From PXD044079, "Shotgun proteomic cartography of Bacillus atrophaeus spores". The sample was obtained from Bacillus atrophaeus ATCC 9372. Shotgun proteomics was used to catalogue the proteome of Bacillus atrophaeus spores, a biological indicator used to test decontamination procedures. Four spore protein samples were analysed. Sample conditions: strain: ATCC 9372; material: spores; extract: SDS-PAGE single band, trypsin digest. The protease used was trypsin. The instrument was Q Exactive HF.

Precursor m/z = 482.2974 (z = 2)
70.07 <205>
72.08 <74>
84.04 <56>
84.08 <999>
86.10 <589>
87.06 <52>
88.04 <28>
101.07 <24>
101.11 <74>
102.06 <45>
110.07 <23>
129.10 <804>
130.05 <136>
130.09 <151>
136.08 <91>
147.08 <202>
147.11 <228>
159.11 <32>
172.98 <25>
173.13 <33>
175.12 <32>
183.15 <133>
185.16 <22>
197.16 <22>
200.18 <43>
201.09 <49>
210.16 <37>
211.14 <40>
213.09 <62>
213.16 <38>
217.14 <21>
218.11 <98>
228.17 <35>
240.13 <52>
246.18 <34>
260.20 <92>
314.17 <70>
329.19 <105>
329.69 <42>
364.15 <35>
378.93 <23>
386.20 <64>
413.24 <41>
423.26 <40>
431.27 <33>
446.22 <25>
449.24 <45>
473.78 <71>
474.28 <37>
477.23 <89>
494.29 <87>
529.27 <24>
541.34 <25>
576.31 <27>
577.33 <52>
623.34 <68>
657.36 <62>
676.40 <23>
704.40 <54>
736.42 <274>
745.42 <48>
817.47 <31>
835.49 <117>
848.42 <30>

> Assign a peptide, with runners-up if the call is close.
KVIEAYIK
Match confidence: secure, 99%

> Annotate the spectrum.
immonium V: 72.08
immonium E-H2O: 84.04
immonium K-NH3: 84.08
immonium L/I: 86.10
a1: 101.11
immonium E: 102.06
y1-H2O: 129.10
y1-NH3: 130.09
immonium Y: 136.08
y1: 147.11
a2: 200.18
b2-H2O: 210.16
b2-NH3: 211.14
b2: 228.17
y2: 260.20
internal IEA: 314.17
internal EAY: 364.15
internal VIEA: 413.24
y3: 423.26
p-NH3^2: 473.78
internal IEAY: 477.23
y4: 494.29
b5: 541.34
y5: 623.34
a6: 676.40
b6: 704.40
y6: 736.42
b7: 817.47
y7: 835.49

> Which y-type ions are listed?
y1, y2, y3, y4, y5, y6 and y7.

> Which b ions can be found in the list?
b2, b5, b6 and b7.

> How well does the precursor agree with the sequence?
Calc. m/z 482.2973, error +0.2 ppm.

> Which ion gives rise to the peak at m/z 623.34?
The peak at m/z 623.34 is the ion y5, which here means the last 5 residues (EAYIK), charge 1+.